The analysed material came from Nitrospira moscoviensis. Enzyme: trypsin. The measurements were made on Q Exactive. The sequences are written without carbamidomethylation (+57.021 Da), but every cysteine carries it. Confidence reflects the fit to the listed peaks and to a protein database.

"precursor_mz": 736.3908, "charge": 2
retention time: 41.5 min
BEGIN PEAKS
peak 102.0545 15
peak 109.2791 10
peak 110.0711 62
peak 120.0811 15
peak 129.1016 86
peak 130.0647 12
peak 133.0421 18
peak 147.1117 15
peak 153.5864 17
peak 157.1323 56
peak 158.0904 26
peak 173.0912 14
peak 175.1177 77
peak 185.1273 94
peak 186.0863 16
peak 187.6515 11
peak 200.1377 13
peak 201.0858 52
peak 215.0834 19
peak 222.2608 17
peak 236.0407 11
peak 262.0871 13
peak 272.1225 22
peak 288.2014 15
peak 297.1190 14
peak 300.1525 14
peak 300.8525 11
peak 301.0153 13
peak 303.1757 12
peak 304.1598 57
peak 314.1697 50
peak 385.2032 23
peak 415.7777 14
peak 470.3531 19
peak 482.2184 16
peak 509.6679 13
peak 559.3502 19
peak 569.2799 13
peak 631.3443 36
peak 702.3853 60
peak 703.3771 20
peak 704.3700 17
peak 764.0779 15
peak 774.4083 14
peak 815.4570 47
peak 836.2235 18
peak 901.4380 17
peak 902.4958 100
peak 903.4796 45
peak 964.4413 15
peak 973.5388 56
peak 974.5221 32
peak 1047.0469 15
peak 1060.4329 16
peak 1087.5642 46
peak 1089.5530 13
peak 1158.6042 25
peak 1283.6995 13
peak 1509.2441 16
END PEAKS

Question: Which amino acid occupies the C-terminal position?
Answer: Arginine, written R.

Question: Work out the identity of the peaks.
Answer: 102.0545 immonium E, 157.1323 a2+, 158.0904 y1-NH3+, 173.0912 AE-CO internal, 175.1177 y1+, 185.1273 b2+, 186.0863 AN internal, 201.0858 AE internal, 272.1225 AEA internal, 288.2014 y2+, 314.1697 b3+, 385.2032 b4+, 482.2184 b5-NH3+, 631.3443 y5+, 702.3853 y6+, 815.4570 y7+, 902.4958 y8+, 973.5388 y9+, 1087.5642 y10+, 1158.6042 y11+

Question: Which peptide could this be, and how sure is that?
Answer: IAEANASLAQQSLR (confident, 99%)

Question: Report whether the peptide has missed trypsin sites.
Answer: No missed cleavages.

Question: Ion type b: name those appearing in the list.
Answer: b2, b3 and b4.

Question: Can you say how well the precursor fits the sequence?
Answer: Compared with the calculated m/z (736.3968), the error amounts to -8.2 ppm.

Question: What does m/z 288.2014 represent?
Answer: That's y2+ at m/z 288.2014, in other words the last 2 residues (LR), charge 1+.